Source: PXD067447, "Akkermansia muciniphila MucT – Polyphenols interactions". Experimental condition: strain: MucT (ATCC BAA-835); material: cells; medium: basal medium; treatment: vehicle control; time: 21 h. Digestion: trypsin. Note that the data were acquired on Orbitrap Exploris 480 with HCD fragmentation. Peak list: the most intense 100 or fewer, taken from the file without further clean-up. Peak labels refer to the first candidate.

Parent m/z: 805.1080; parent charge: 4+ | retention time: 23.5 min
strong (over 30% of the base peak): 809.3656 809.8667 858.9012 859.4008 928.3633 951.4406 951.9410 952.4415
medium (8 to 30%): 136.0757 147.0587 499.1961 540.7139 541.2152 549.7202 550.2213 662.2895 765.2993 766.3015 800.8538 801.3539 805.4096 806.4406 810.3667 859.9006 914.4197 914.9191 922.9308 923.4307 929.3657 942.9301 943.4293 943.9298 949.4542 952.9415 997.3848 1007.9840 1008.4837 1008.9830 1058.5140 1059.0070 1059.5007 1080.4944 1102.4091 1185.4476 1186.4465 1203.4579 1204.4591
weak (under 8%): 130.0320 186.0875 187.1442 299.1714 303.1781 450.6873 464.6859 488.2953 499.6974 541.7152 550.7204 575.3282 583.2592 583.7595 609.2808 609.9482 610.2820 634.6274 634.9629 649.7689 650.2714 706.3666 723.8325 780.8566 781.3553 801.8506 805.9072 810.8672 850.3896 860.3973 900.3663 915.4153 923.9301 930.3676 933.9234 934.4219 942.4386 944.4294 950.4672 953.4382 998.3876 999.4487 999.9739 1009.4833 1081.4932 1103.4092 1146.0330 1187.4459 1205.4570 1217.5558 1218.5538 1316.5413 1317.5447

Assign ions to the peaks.
136.0757 is Y immonium, 186.0875 is int GQ, 299.1714 is int IGQ, 303.1781 is y3, 464.6859 is b7 2+, 488.2953 is y5, 575.3282 is y6, 609.2808 is y11 2+, 634.6274 is y18 3+, 634.9629 is y18 3+ M+1, 649.7689 is b10-H2O 2+, 650.2714 is b10-H2O 2+ M+1, 662.2895 is b5, 706.3666 is y7, 723.8325 is y13 2+, 765.2993 is b6, 766.3015 is b6 M+1, 780.8566 is y14 2+, 781.3553 is y14 2+ M+1, 800.8538 is b13 2+, 801.3539 is b13 2+ M+1, 801.8506 is b13 2+ M+2, 809.3656 is y15 2+, 809.8667 is y15 2+ M+1, 810.3667 is y15 2+ M+2, 810.8672 is y15 2+ M+3, 850.3896 is y16-NH3 2+, 858.9012 is y16 2+, 859.4008 is y16 2+ M+1, 859.9006 is y16 2+ M+2, 860.3973 is y16 2+ M+3, 900.3663 is a7, 914.4197 is y17-NH3 2+, 914.9191 is y17-NH3 2+ M+1, 915.4153 is y17-NH3 2+ M+2, 922.9308 is y17 2+, 923.4307 is y17 2+ M+1, 923.9301 is y17 2+ M+2, 928.3633 is b7, 929.3657 is b7 M+1, 930.3676 is b7 M+2, 942.4386 is y18-H2O 2+, 942.9301 is y18-NH3 2+, 943.4293 is y18-NH3 2+ M+1, 943.9298 is y18-NH3 2+ M+2, 944.4294 is y18-NH3 2+ M+3, 949.4542 is y9, 951.4406 is y18 2+, 951.9410 is y18 2+ M+1, 952.4415 is y18 2+ M+2, 952.9415 is y18 2+ M+3, 1007.9840 is y19 2+, 1008.4837 is y19 2+ M+1, 1008.9830 is y19 2+ M+2, 1009.4833 is y19 2+ M+3, 1058.5140 is y20 2+, 1059.0070 is y20 2+ M+1, 1059.5007 is y20 2+ M+2, 1080.4944 is y10, 1081.4932 is y10 M+1, 1102.4091 is b8, 1103.4092 is b8 M+1, 1185.4476 is b9-H2O, 1186.4465 is b9-H2O M+1, 1187.4459 is b9-H2O M+2, 1203.4579 is b9, 1204.4591 is b9 M+1, 1205.4570 is b9 M+2, 1217.5558 is y11, 1218.5538 is y11 M+1, 1316.5413 is b10, 1317.5447 is b10 M+1

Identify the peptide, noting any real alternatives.
RFNEDCYC(pam)TIGQVGNTQHMNEMSGKAGR
Match probability: 0.90

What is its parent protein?
Large ribosomal subunit protein uL2 (rplB, B2UMT7), residues 183 to 210.

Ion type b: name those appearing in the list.
b5, b6, b7, b8, b9, b10 and b13.

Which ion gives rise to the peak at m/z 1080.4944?
The ion at m/z 1080.4944 is y10, corresponding to the last 10 residues (MNEMSGKAGR), charge 1+.

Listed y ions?
y3, y5, y6, y7, y9, y10, y11, y13, y14, y15, y16, y17, y18, y19 and y20.